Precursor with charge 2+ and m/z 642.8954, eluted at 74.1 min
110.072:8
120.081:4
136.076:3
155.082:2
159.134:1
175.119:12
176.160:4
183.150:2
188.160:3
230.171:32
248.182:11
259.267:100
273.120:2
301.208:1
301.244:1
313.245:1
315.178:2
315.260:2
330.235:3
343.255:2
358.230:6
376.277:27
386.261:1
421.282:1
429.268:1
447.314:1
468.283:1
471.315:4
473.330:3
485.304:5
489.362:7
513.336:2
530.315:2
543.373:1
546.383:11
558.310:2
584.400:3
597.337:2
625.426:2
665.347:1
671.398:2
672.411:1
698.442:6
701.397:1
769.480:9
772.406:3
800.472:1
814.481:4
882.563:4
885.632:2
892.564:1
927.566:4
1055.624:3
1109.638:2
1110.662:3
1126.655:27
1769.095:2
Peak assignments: 230.171 tag ion, 175.119 y1, 769.480 b5, 358.230 b1, 698.442 b4, 471.315 b2, 927.566 y8, 882.563 b6, 814.481 y7, 330.235 a1, 584.400 b3, 273.120 y2-NH3, 701.397 y6
Matches:
  (+229.16)-QILNALIDR	99%
Modifications: a TMT 6/10/11-plex tag on the N-terminus
Mass error: -0.1 ppm
Share of listed intensity explained: 25%
Protein: Polyisoprenyl-teichoic acid--peptidoglycan teichoic acid transferase TagV (tagV, P96499)
Species: Bacillus subtilis
Precursor neutral mass: 1283.776 Da

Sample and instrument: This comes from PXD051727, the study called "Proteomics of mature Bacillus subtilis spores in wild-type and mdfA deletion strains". Species sampled: Bacillus subtilis PY79. Sample conditions: strain: PY79; material: mature spores; extract: high pH reversed-phase peptide fraction; fraction: 6. The protein sample was treated with trypsin for digestion. Mass spectrometer used: Orbitrap Fusion.